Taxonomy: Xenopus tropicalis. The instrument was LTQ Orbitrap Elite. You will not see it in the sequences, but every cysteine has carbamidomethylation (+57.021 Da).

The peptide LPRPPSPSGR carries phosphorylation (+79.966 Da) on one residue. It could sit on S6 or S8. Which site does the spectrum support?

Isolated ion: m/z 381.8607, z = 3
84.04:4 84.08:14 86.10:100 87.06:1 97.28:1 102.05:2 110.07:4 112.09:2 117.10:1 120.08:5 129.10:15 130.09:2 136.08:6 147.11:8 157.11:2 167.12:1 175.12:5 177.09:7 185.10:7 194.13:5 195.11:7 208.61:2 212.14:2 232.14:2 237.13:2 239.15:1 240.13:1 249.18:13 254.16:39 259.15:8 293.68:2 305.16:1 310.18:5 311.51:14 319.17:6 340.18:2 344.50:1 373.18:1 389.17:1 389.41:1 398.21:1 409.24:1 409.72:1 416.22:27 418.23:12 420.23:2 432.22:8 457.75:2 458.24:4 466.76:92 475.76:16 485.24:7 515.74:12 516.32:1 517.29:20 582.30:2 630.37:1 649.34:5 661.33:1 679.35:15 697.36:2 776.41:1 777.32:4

When tested against y4^2 at 208.61, y3 at 319.17 and y4 at 416.22, the placement at S6 holds and the placement at S8 does not. Modified at S6: LPRPPS[+79.9663]PSGR.

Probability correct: 99%
Interpreted peaks:
86.10	immonium L/I
466.76	y9-H3PO4^2
254.16	int. PR
416.22	y4
679.35	y7-H3PO4
418.23	y8-H3PO4^2
515.74	y9^2
195.11	int. PP
319.17	y3
175.12	y1
777.32	y7
112.09	immonium R-NH3
340.18	y7-H3PO4^2
232.14	y2
582.30	y6-H3PO4
208.61	y4^2
157.11	y1-H2O
389.17	y7^2
398.21	y4-H2O
630.37	b6-H3PO4
167.12	int. PP-CO